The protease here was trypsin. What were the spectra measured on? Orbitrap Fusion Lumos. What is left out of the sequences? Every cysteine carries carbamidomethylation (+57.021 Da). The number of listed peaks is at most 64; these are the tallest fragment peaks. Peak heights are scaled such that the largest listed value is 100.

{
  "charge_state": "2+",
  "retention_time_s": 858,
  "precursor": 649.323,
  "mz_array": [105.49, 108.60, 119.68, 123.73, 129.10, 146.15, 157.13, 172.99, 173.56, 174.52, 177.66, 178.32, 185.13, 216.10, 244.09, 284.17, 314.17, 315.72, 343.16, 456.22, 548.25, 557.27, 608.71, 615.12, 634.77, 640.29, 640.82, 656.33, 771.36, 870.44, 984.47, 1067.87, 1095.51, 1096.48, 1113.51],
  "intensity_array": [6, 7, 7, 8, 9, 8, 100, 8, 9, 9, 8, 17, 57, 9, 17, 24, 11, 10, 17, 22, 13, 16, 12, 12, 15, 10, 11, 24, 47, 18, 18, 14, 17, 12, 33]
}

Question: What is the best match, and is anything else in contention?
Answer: AIENVDTVGDHK, 99%

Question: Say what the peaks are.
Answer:
- 129.10: y1-H2O
- 157.13: a2
- 185.13: b2
- 244.09: int EN
- 284.17: y2
- 314.17: b3
- 343.16: int ENV
- 456.22: y4
- 548.25: y10-H2O++
- 557.27: y10++
- 640.82: p-NH3++
- 656.33: y6
- 771.36: y7
- 870.44: y8
- 984.47: y9
- 1095.51: y10-H2O
- 1096.48: y10-NH3
- 1113.51: y10

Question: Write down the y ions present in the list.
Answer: y2, y4, y6, y7, y8, y9 and y10.

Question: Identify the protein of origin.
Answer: FA complementation group D2 L homeolog isoform X1 (fancd2.L, A0A1L8GP71), residues 368 to 379.

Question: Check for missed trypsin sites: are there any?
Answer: No site was missed.

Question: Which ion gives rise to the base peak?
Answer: That peak, m/z 157.13, is a2: the first 2 residues (AI), charge 1+, minus CO.